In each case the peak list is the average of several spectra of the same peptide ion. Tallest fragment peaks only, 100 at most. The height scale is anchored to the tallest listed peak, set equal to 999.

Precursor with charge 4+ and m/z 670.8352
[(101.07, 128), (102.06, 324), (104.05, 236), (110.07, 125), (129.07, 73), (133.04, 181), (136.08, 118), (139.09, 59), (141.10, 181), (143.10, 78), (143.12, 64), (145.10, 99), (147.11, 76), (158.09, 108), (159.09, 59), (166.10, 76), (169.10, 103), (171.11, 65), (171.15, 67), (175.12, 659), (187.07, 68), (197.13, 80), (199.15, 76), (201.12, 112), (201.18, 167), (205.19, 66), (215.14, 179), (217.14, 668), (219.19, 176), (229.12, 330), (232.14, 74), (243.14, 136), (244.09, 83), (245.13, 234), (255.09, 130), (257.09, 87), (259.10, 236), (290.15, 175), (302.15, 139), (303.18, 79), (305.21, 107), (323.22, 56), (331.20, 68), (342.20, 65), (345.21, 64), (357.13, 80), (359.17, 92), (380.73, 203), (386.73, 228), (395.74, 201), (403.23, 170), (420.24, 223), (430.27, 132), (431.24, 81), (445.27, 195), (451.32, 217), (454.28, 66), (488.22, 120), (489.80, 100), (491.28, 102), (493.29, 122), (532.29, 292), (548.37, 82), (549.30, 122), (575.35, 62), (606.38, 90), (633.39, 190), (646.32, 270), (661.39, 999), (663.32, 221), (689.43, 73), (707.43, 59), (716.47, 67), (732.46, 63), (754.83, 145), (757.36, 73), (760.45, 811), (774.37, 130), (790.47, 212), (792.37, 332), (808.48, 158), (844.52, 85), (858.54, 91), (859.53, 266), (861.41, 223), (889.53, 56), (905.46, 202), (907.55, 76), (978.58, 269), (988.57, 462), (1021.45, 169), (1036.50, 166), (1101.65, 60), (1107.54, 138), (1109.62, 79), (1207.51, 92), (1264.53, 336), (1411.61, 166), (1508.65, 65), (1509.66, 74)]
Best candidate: [iTRAQ8plex]-DAGLVVEIAPFGGEC[Carbamidomethyl]SQNEIDR, secure
Modifications: an iTRAQ 8-plex tag on the N-terminus and carbamidomethylation on C15
Monoisotopic mass: 2679.3117 Da
Protein match: Glycerol dehydrogenase (gldA, P0A9S5)
Protein positions: 54-75
Taxon: Escherichia coli
What each peak is: 101.07 [imm Q], 102.06 [imm E], 133.04 [imm C(cam)], 158.09 [y_1-NH3], 175.12 [y_1], 244.09 [internal GGE], 290.15 [y_2], 302.15 [internal PFG], 305.21 [tag ion], 342.20 [internal VEI], 359.17 [internal PFGG], 403.23 [y_3], 420.24 [b_1], 488.22 [internal PFGGE], 491.28 [b_2], 532.29 [y_4], 633.39 [a_4], 646.32 [y_5], 661.39 [b_4], 732.46 [a_5], 754.83 [y_13²⁺], 757.36 [y_6-NH3], 760.45 [b_5], 774.37 [y_6], 859.53 [b_6], 861.41 [y_7], 988.57 [b_7], 1021.45 [y_8], 1101.65 [b_8], 1207.51 [y_10], 1264.53 [y_11], 1411.61 [y_12], 1508.65 [y_13], 1509.66 [y_13+i]

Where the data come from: Taxonomy: Escherichia coli. Fragmentation by HCD.